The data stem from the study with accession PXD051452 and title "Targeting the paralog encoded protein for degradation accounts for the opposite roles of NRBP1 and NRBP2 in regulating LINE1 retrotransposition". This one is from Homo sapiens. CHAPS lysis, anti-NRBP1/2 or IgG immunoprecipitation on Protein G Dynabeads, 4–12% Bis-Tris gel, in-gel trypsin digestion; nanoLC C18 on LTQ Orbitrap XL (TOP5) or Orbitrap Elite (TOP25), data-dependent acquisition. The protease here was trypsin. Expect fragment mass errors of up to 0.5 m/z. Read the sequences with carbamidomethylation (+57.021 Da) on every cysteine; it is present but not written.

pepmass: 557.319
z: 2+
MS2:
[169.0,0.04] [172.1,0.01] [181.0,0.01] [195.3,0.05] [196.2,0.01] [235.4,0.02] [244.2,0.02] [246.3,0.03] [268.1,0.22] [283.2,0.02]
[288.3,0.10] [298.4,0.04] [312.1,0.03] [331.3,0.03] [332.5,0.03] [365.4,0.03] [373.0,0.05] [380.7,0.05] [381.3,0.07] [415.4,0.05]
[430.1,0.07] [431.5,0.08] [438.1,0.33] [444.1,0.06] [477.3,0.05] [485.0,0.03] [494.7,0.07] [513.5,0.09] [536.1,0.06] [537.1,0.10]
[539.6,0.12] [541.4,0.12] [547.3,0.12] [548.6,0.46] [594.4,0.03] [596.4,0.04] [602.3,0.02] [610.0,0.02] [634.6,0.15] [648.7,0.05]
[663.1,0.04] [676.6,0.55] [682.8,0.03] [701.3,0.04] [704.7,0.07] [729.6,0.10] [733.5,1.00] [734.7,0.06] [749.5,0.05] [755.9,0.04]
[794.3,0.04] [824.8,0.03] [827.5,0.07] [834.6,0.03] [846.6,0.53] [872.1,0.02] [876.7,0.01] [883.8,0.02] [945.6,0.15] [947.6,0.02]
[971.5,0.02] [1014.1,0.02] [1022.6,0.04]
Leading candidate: (+26)-AAVIGPDVFAK - 80%
Labelled peaks:
| m/z | ion |
|---|---|
| 733.5 | y7 |
| 676.6 | y6 |
| 846.6 | y8 |
| 548.6 | p-18^2+ |
| 438.1 | b5 |
| 268.1 | b3 |
| 945.6 | y9 |
| 381.3 | b4 |
| 749.5 | b8 |
| 365.4 | y3 |